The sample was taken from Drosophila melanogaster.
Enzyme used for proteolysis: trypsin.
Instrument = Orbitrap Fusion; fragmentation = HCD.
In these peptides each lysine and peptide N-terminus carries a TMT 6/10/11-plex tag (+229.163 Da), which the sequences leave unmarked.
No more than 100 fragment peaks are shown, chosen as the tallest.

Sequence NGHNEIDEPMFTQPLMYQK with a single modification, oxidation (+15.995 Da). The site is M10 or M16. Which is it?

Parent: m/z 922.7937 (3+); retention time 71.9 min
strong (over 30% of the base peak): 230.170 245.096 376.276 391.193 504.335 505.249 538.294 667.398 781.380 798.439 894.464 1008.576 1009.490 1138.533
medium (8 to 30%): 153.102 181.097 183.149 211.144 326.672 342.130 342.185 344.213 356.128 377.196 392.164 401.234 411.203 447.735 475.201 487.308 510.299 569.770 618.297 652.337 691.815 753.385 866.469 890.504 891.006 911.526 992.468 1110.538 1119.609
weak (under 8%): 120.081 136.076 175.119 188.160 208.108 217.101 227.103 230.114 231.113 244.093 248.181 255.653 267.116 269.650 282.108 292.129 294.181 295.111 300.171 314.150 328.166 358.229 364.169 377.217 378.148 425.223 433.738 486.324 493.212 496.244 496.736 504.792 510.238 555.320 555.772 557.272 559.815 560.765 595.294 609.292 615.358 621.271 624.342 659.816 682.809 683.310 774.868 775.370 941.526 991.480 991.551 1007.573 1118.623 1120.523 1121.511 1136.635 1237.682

The evidence from y4 at 798.439, y5 at 911.526 and y6 at 1008.576 fits M10 and not M16. Position of the modification: M10. Written out: NGHNEIDEPM(ox)FTQPLMYQK.

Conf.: almost certain
Peak labels:
120.081	immonium F
136.076	immonium Y
183.149	int PL-28
211.144	int PL
217.101	int PM(ox)-28
227.103	int EP
230.114	int TQ
230.170	intact tag
244.093	int NE
245.096	int PM(ox)
267.116	int M(ox)F-28
269.650	b3^2+
292.129	int YQ
295.111	int M(ox)F
326.672	b4^2+
342.130	int DEP
342.185	int PLM
344.213	b1
376.276	y1
391.193	b5^2+
392.164	int PM(ox)F
401.234	b2
447.735	b6^2+
486.324	y2-18
487.308	y2-17
493.212	int PM(ox)FT
496.244	b7-18^2+
496.736	b7-17^2+
504.335	y2
504.792	y6^2+
505.249	b7^2+
510.299	a3
538.294	b3
560.765	b8-18^2+
569.770	b8^2+
609.292	b9-18^2+
618.297	b9^2+
621.271	int PM(ox)FTQ
624.342	a4
652.337	b4
667.398	y3
682.809	b10-18^2+
683.310	b10-18^2+ iso1
691.815	b10^2+
753.385	a5
781.380	b5
798.439	y4
866.469	a6
894.464	b6
911.526	y5
991.480	b7-18
991.551	y6-17
992.468	b7-17
1008.576	y6
1009.490	b7
1110.538	a8
1119.609	y7-17
1120.523	b8-18
1121.511	b8-17
1136.635	y7
1138.533	b8
1237.682	y8